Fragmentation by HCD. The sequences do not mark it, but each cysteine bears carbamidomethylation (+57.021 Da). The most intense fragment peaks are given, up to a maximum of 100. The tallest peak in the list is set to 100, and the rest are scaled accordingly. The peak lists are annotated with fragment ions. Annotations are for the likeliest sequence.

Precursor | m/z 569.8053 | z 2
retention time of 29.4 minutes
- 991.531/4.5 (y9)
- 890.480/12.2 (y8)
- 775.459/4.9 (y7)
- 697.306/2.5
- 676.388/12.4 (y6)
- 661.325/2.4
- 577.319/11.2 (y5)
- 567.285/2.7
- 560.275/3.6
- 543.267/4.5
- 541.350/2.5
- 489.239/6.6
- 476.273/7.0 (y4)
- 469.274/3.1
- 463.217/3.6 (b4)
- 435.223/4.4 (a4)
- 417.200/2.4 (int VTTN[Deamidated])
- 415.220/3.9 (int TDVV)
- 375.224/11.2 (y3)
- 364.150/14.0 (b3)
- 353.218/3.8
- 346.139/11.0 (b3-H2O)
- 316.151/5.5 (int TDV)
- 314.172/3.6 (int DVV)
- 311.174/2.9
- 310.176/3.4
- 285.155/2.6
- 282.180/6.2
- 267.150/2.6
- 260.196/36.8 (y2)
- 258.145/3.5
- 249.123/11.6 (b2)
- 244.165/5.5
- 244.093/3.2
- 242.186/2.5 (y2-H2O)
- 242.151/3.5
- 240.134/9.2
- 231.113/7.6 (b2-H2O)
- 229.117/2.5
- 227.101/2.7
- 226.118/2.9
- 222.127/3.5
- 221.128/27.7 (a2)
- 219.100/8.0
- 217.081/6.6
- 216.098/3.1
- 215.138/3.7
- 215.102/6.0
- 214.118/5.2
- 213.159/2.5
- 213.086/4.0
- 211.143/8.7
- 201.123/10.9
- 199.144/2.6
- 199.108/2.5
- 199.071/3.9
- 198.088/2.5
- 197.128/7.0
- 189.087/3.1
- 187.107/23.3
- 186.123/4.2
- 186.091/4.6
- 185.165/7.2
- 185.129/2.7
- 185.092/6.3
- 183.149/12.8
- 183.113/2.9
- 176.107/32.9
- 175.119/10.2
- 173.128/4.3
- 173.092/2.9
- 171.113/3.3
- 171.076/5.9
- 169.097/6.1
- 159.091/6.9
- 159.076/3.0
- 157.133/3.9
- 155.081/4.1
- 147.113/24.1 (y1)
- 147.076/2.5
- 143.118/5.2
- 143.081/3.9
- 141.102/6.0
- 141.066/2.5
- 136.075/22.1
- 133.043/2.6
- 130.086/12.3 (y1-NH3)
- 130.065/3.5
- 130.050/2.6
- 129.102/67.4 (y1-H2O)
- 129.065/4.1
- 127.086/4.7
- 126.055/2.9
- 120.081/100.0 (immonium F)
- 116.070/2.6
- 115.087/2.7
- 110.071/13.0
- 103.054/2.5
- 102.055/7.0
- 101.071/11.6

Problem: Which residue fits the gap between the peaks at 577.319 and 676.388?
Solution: Peak-to-peak difference 99.069; matches valine (V), residue mass 99.068.

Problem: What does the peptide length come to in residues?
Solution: Number of residues: 10.

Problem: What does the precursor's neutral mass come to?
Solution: 1137.596 Da, i.e. (m/z − 1.00728) × 2.

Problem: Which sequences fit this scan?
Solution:
1. FTDVVTTN[Deamidated]LK (prob. 99%)